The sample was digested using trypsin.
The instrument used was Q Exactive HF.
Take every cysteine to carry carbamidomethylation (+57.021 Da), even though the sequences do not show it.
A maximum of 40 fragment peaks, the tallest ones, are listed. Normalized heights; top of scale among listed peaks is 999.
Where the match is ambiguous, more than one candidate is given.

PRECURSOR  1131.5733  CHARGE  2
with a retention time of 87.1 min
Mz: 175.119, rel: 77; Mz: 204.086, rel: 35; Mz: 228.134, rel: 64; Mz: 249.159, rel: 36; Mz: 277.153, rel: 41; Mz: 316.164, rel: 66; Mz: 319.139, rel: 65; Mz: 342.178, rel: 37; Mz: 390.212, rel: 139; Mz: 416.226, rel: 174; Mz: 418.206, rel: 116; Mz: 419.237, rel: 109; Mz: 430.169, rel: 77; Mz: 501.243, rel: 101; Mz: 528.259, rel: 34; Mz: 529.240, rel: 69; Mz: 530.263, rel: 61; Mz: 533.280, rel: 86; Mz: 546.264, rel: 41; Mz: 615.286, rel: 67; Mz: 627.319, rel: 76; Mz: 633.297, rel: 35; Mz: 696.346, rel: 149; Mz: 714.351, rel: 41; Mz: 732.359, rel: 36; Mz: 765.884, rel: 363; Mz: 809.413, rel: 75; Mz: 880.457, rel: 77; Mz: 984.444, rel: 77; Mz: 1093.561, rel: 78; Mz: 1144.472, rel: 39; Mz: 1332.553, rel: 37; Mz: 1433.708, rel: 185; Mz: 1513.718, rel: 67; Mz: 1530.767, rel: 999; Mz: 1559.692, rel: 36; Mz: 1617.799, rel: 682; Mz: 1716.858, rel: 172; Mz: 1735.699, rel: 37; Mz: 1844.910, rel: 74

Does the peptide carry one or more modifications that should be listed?
Nope.

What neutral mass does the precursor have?
2261.132 Da, obtained as 2 × (m/z − 1.00728).

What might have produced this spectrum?
GFGGVQVSPPNENVAIYNPFR
Chance of being right: 0.99
Alternative assignments: nothing close

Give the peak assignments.
y1 (175.119); int VQ (228.134); int IY-28 (249.159); int IY (277.153); b4 (319.139); int GGVQ (342.178); a5 (390.212); b5 (418.206); y3 (419.237); b6-18 (528.259); b6-17 (529.240); y4 (533.280); b6 (546.264); b7-18 (627.319); y5 (696.346); b8-18 (714.351); b8 (732.359); y13^2+ (765.884); y14^2+ (809.413); y7 (880.457); y9 (1093.561); y12 (1433.708); y13-17 (1513.718); y13 (1530.767); y14 (1617.799); y15 (1716.858); y16 (1844.910)

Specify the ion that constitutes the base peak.
It is y13 at m/z 1530.767: the last 13 residues (PPNENVAIYNPFR), charge 1+.

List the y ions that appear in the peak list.
y1, y3, y4, y5, y7, y9, y12, y13, y14, y15 and y16.

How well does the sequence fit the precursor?
A theoretical m/z of 1131.5687 puts the error at +4.0 ppm.